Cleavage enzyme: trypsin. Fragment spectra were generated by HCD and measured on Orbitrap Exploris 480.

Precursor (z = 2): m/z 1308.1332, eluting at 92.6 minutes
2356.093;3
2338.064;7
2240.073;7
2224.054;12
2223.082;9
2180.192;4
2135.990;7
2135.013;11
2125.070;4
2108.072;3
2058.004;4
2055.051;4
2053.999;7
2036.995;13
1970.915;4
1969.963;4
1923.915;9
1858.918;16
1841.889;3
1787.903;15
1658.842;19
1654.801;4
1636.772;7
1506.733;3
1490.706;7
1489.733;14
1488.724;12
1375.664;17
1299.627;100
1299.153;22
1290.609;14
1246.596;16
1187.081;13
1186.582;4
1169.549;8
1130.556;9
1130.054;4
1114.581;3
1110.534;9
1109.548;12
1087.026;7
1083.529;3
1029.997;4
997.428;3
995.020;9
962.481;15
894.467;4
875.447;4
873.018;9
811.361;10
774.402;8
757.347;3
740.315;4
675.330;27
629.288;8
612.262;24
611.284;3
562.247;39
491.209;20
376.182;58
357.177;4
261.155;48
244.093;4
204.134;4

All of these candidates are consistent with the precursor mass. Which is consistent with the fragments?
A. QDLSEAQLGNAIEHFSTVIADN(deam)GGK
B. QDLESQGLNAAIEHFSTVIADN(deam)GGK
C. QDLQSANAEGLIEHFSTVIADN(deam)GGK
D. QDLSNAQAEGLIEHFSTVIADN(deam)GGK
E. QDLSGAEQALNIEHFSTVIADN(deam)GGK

D, peptide QDLSNAQAEGLIEHFSTVIADN(deam)GGK.

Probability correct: 0.99
Marked peaks: 204.134: y2 | 244.093: b2 | 261.155: y3 | 357.177: b3 | 376.182: y4 | 491.209: y5 | 562.247: y6 | 611.284: b6-H2O | 612.262: b6-NH3 | 629.288: b6 | 675.330: y7 | 740.315: b7-NH3 | 757.347: b7 | 774.402: y8 | 811.361: b8-NH3 | 875.447: y9 | 962.481: y10 | 997.428: b10-NH3 | 1109.548: y11 | 1130.054: y22²⁺ | 1130.556: y22²⁺+i | 1169.549: b22-NH3²⁺ | 1186.582: y23²⁺ | 1246.596: y12 | 1299.627: parent-NH3²⁺ | 1375.664: y13 | 1488.724: y14 | 1489.733: y14+i | 1506.733: b14 | 1636.772: b15-NH3 | 1658.842: y16 | 1787.903: y17 | 1841.889: b17 | 1858.918: y18 | 1923.915: b18-NH3 | 1969.963: y19-NH3 | 2036.995: b19-NH3 | 2053.999: b19 | 2058.004: y20 | 2125.070: b20 | 2223.082: b21-NH3 | 2240.073: b21 | 2338.064: b22-NH3